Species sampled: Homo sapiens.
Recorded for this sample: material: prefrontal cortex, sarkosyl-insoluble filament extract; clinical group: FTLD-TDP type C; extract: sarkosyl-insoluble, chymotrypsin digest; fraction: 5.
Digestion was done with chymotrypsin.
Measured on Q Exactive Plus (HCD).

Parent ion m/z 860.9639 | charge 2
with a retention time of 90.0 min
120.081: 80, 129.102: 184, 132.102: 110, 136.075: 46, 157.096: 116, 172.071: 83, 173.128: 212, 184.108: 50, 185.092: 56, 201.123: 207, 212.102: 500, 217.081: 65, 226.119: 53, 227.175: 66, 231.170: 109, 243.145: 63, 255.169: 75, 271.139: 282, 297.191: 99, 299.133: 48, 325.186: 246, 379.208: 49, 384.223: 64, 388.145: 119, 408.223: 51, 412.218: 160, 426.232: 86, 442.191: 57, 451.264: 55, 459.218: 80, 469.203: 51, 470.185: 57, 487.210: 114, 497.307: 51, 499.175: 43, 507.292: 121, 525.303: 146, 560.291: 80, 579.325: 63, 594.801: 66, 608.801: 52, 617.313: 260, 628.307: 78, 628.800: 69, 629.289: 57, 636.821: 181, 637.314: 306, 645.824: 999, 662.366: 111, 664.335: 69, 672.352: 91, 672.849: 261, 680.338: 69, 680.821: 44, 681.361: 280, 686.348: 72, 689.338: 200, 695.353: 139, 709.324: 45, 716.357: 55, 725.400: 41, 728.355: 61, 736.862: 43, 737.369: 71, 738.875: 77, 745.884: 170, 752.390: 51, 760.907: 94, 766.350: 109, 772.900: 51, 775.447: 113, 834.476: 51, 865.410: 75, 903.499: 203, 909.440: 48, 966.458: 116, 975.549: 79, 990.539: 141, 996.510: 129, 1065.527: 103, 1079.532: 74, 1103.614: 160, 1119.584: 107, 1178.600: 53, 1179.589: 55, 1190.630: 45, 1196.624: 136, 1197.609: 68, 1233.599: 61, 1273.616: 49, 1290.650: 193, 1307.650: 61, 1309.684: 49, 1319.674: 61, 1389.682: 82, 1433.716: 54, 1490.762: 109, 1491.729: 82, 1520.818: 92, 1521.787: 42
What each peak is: 132.102 = y1+ +L; 231.170 = y2+ +V; 996.510 = y9+; 1196.624 = y11+ +TV; 1520.818 = y14+ +PNI; 760.907 = y14++; 201.123 = b2+ +IS; 412.218 = b4+ +PN; 525.303 = b5+ +I; 975.549 = b9+; 1103.614 = b10+ +Q; 1490.762 = b14+; 745.884 = b14++; 384.223 = y4-H2O+; 728.355 = y7-H2O+; 1179.589 = y11-NH3+; 752.390 = y14-NH3++; 507.292 = b5-H2O+; 737.369 = b14-NH3++; 173.128 = a2+; 497.307 = a5+; 271.139 = int NGV; 299.133 = int SPN; 325.186 = int PNI; 379.208 = int HLQ; 388.145 = int SENG; 426.232 = int PNIT; 451.264 = int ITVH; 662.366 = int PNITVH
Peptide: ISPNITVHLQSENGVL (near certain)
Intensity explained: 30%; Backbone bonds with an ion: 8 of 15; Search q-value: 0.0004; Protein: Succinyl-CoA:3-ketoacid coenzyme A transferase 1, mitochondrial (OXCT1, P55809); Taxon: Homo sapiens